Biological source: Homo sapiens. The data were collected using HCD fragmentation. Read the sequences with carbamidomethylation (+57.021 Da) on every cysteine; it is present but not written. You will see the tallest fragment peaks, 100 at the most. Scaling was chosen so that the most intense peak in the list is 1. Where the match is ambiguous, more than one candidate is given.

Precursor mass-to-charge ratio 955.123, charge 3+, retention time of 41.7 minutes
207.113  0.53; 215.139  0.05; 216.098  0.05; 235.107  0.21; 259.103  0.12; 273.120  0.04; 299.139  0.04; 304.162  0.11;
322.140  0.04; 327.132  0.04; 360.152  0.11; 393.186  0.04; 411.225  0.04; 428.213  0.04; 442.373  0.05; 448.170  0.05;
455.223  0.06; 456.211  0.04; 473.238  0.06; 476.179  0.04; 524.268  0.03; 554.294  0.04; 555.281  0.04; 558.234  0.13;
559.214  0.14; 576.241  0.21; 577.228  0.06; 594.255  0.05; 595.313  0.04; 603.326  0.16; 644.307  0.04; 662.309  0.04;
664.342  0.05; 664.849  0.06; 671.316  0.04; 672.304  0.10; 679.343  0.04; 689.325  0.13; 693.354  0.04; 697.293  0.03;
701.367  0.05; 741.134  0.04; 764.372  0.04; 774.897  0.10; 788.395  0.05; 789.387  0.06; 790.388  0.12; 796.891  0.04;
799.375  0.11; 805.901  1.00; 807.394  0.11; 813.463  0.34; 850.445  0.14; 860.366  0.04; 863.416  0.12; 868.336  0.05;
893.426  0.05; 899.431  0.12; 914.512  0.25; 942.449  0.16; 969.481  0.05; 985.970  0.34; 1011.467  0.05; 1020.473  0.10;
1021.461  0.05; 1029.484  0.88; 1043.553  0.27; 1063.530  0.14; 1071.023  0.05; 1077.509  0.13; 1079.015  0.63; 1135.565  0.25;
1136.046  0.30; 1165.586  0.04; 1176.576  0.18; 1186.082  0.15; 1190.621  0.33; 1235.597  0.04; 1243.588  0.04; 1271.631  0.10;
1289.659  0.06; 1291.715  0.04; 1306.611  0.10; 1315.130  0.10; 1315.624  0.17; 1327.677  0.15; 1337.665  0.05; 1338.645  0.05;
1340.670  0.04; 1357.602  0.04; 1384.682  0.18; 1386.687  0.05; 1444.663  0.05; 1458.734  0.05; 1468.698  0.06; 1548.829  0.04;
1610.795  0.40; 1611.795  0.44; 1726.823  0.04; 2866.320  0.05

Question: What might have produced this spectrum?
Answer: SFSGNTLVSSSADPEGHFETPIWIER
Certainty: firm

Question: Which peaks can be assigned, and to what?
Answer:
| m/z | ion |
|---|---|
| 207.113 | a2 |
| 215.139 | TL internal |
| 216.098 | NT internal |
| 235.107 | b2 |
| 259.103 | SGN internal |
| 273.120 | GNT internal |
| 304.162 | y2 |
| 322.140 | b3 |
| 360.152 | SGNT internal |
| 476.179 | b5-NH3 |
| 576.241 | b6-H2O |
| 577.228 | b6-NH3 |
| 594.255 | b6 |
| 603.326 | y4 |
| 664.342 | y10^2+ |
| 664.849 | y10^2+ iso1 |
| 689.325 | b7-H2O |
| 697.293 | PEGHFE internal |
| 788.395 | b8-H2O |
| 789.387 | b8-NH3 |
| 796.891 | y13-H2O^2+ |
| 805.901 | y13^2+ |
| 813.463 | y6 |
| 863.416 | y14^2+ |
| 914.512 | y7 |
| 942.449 | y16^2+ |
| 985.970 | y17^2+ |
| 1020.473 | y18-H2O^2+ |
| 1029.484 | y18^2+ |
| 1043.553 | y8 |
| 1079.015 | y19^2+ |
| 1135.565 | y20^2+ |
| 1186.082 | y21^2+ |
| 1190.621 | y9 |
| 1306.611 | y24-NH3^2+ |
| 1315.130 | y24^2+ |
| 1315.624 | y24^2+ iso1 |
| 1327.677 | y10 |
| 1610.795 | y13 |
| 1611.795 | y13 iso1 |

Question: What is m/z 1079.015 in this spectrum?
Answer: That peak, m/z 1079.015, is y19^2+: the last 19 residues (VSSSADPEGHFETPIWIER), charge 2+.

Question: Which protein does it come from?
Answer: Neutral alpha-glucosidase AB (GANAB, Q14697), residues 866 to 891.